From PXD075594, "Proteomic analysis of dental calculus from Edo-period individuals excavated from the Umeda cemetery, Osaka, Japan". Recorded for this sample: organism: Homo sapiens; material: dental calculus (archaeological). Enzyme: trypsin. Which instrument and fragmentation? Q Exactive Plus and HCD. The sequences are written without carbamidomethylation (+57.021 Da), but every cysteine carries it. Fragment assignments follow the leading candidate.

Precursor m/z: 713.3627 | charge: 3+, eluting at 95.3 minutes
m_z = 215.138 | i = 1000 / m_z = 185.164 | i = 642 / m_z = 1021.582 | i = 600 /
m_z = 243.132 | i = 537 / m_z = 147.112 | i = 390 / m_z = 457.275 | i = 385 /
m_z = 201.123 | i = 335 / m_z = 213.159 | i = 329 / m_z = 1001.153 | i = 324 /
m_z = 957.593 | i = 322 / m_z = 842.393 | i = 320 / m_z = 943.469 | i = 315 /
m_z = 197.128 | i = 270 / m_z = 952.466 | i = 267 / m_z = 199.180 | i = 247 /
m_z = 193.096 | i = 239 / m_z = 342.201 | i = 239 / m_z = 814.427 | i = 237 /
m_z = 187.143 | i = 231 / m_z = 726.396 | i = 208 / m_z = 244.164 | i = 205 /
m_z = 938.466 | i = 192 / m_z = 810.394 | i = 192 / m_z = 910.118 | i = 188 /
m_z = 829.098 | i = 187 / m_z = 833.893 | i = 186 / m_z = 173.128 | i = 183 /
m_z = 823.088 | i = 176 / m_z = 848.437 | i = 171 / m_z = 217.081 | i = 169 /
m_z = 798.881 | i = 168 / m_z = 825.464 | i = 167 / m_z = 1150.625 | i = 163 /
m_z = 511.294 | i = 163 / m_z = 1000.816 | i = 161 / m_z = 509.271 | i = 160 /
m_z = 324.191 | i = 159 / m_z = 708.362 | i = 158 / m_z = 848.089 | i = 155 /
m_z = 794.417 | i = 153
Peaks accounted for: 147.112 is y1 +K | 726.396 is y5 | 825.464 is y6 +V | 1021.582 is y8 +PV | 511.294 is y8++ | 1150.625 is y9 +E | 798.881 is y13++ | 842.393 is y14++ +S | 243.132 is b2 +EI | 342.201 is b3 +V | 810.394 is y14-CH4SO++ | 324.191 is b3-H2O | 215.138 is a2
First choice: EIVLSSEN[Deamidated]DEPVVM[Oxidation]YLRK (confidence 0.90)
Modifications: deamidation on N8 and oxidation on M14; Elemental formula: C93H152N22O33S; Monoisotopic mass: 2137.0613 Da; Error: +2.3 ppm; Matched intensity: 40%; Precursor neutral mass: 2137.066 Da; Order not fixed by the main ion series: E1-I2, S6-D9, P11-V12, M14-R17